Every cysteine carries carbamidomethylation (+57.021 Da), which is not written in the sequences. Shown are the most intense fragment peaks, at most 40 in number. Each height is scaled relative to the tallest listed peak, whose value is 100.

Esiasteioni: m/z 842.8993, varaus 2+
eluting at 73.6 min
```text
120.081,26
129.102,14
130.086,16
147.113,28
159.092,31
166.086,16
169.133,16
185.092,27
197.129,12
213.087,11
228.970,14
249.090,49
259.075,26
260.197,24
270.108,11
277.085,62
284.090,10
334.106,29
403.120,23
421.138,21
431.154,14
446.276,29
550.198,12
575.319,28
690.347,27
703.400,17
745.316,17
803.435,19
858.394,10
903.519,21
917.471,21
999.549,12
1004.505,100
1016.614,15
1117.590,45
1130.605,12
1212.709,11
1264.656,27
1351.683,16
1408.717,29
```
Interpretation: M(+15.99)EGSFISNLDEWIK 99%
Modifications: oxidation on M1
Formula: C75H113N17O25S
Precursor error: +1.6 ppm
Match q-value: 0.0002
Order taken from the database: M1-E2
Labelled peaks:
imm(F)	120.081
y1-H2O	129.102
y1-NH3	130.086
y1	147.113
imm(W)	159.092
b2-CH4SO	213.087
a2	249.090
b2-H2O	259.075
y2	260.197
b3-CH4SO	270.108
b2	277.085
b3	334.106
b4	421.138
int DEW	431.154
y3	446.276
b5-H2O	550.198
y4	575.319
y5	690.347
y6	803.435
y7	917.471
y8	1004.505
y9	1117.590
y10	1264.656
y11	1351.683
y12	1408.717

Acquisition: Sample conditions: organism: Metallosphaera javensis; material: whole cells; treatment: none (host monoculture). Digestion of the proteins employed trypsin. MS2 spectra: HCD, acquired on Orbitrap Exploris 480.